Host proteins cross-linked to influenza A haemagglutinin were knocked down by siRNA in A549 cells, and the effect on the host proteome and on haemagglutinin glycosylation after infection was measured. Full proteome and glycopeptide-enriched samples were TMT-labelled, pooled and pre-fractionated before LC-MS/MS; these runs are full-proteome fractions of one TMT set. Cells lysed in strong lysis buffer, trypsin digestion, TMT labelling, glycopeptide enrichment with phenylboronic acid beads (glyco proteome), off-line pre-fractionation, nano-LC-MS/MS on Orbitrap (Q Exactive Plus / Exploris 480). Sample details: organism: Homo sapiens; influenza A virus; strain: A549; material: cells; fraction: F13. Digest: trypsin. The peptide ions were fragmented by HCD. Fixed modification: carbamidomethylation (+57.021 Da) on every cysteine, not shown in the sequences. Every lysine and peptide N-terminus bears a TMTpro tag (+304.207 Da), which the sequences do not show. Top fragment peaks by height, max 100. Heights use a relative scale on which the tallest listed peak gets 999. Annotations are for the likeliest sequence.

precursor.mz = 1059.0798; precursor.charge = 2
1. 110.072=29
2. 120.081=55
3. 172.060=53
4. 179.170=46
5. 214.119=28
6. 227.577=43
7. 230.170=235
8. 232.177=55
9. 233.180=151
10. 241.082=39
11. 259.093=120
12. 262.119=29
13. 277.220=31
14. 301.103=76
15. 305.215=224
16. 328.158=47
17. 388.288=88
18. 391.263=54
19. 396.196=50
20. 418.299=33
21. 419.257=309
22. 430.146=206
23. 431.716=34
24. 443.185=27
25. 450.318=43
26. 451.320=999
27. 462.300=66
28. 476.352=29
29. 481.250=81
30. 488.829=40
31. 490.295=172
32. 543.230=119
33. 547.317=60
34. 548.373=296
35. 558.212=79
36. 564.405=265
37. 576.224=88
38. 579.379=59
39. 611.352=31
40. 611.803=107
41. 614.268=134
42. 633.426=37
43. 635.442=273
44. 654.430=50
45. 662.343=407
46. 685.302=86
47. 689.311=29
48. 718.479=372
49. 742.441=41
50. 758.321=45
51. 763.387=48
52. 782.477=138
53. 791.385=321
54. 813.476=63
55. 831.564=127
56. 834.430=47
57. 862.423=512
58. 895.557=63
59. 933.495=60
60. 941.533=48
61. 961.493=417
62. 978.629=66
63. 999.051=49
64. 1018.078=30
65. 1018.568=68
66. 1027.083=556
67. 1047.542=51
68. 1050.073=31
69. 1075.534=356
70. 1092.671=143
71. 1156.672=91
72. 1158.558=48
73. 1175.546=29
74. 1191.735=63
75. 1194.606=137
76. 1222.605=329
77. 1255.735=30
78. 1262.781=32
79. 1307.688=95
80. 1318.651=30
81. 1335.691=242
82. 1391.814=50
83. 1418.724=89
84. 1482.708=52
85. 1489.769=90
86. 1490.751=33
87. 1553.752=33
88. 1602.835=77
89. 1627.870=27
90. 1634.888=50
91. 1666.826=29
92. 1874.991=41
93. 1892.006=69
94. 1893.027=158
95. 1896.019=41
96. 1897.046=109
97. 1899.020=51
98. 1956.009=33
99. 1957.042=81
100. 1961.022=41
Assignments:
451.320,y1
564.405,y2
635.442,y3
782.477,y4
895.557,y5
1156.672,y7
1255.735,y8
1627.870,y12
419.257,b1
490.295,b2
547.317,b3
662.343,b4
791.385,b5
862.423,b6
961.493,b7
1075.534,b8
1222.605,b9
1335.691,b10
1553.752,b12
718.479,y4-CH4SO
831.564,y5-CH4SO
978.629,y6-CH4SO
1092.671,y7-CH4SO
1191.735,y8-CH4SO
1262.781,y9-CH4SO
1391.814,y10-CH4SO
1318.651,b10-NH3
1418.724,b11-CH4SO
1489.769,b12-CH4SO
391.263,a1
462.300,a2
763.387,a5
834.430,a6
933.495,a7
1047.542,a8
1194.606,a9
1307.688,a10
1027.083,prec-CH4SO^2
1050.073,prec-H2O^2
214.119,internal VN
262.119,internal NF
120.081,immonium F
305.215,cleaved tag
Candidate: NAGDEAVNFIM[+15.9949]AIK
ID confidence: 0.99
Other candidates: none
Calculated mass: 2116.1484 Da | Share of listed intensity explained: 66% | Backbone bonds with an ion: 13 of 13 | Organism: Homo sapiens | Precursor neutral mass: 2116.145 Da